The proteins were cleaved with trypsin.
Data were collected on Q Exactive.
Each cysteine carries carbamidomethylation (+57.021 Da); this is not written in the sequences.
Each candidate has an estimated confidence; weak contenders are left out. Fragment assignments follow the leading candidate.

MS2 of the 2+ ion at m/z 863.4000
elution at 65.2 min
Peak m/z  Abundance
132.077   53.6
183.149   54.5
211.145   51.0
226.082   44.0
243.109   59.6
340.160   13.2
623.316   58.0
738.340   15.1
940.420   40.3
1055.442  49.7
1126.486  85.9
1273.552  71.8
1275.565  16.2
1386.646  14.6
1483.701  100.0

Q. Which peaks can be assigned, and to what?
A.
623.316: y5
738.340: y6 +D
940.420: y8 +MA
1055.442: y9 +D
1126.486: y10 +A
1273.552: y11 +F
1386.646: y12 +L
1483.701: y13 +P
243.109: b2 +NQ
340.160: b3 +P
1275.565: b12
226.082: b2-NH3
183.149: int PL-CO
211.145: int PL

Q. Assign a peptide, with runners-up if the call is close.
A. NQPLFADMADATFER (confidence 0.99)

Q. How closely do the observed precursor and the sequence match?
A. Theoretical m/z = 863.3987, thus error = +1.5 ppm.

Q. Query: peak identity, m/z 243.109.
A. m/z 243.109: b2, the first 2 residues (NQ), charge 1+.